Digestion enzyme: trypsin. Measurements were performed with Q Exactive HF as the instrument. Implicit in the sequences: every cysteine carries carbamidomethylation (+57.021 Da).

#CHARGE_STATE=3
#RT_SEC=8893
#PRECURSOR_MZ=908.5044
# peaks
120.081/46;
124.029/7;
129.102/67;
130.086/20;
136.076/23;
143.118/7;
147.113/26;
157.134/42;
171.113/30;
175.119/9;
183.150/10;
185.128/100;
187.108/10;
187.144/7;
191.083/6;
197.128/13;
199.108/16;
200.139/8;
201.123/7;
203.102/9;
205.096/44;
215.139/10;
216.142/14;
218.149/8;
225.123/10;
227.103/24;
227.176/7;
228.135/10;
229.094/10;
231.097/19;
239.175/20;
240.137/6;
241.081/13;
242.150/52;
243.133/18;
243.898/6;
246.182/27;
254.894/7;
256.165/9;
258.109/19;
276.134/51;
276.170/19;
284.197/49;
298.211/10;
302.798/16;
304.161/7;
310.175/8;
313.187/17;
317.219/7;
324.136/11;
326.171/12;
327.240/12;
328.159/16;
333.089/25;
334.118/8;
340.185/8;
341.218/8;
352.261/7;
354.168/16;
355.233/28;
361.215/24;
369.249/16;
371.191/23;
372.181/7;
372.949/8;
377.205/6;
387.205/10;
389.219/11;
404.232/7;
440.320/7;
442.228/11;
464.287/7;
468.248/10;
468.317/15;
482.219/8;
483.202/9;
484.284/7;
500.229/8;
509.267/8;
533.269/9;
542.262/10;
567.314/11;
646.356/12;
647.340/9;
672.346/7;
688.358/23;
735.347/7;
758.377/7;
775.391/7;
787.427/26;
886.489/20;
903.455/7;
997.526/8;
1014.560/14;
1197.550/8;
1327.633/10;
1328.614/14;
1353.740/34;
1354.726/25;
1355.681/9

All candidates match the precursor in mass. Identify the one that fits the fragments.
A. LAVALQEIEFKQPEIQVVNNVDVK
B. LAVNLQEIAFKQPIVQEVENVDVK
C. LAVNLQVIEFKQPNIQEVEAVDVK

Answer: A

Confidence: secure, 99%
Fragment assignments:
* 185.128 = b2
* 129.102 = y1-H2O
* 242.150 = AVA internal
* 284.197 = b3
* 120.081 = Imm-F
* 157.134 = a2
* 1353.740 = y12
* 355.233 = b4
* 246.182 = y2
* 787.427 = y7
* 147.113 = y1
* 688.358 = y6
* 371.191 = LQE internal
* 886.489 = y8
* 130.086 = y1-NH3
* 313.187 = ALQ internal
* 328.159 = VNN internal
* 468.317 = b5
* 1014.560 = y9
* 327.240 = a4
* 567.314 = PEIQV internal
* 442.228 = ALQE internal
* 468.248 = QPEI internal
* 533.269 = EFKQ internal
* 997.526 = y9-NH3
* 341.218 = IQV internal
* 340.185 = PEI internal
* 404.232 = FKQ internal
* 440.320 = a5
Likely co-fragmented peptide: FGALVELNCETDFVAK, charge 2, m/z 906.94; its peaks: b2 205.096, y2 218.149, b3 276.134, y3 317.219, b4 389.219, y4 464.287